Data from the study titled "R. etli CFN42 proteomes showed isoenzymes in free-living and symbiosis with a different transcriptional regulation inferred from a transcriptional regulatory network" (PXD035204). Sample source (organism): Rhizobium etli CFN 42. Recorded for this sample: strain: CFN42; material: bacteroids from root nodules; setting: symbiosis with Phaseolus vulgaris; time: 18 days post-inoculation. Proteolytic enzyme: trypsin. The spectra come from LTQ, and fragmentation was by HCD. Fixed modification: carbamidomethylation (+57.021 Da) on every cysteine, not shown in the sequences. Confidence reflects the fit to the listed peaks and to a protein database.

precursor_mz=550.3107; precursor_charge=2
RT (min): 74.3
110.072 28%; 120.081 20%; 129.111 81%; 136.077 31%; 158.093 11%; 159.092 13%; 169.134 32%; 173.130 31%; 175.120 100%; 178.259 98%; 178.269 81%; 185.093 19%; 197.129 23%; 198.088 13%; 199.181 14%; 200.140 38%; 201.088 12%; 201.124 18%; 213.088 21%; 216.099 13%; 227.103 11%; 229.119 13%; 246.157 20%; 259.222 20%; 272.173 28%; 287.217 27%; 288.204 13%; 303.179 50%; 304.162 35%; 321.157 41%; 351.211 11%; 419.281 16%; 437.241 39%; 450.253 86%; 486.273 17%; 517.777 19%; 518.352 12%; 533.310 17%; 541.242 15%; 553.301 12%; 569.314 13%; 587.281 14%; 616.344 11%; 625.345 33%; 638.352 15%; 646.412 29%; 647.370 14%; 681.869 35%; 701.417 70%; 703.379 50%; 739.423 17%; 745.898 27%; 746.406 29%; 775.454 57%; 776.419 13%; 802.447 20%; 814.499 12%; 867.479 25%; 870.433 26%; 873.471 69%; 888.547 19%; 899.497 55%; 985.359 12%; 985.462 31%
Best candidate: SIPVAQEISR
Confidence: high
Matched intensity: 21% | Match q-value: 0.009 | Protein match: Sulfite reductase (NADPH) protein (cysI, Q2K8U0) | Species: Rhizobium etli | Measured neutral mass: 1098.607 Da
Interpreted peaks:
y1-NH3	158.093
a2	173.130
y1	175.120
b2	201.124
y8++	450.253
y4-H2O	486.273
int PVAQEI	638.352
y6	703.379
y7	802.447
y8	899.497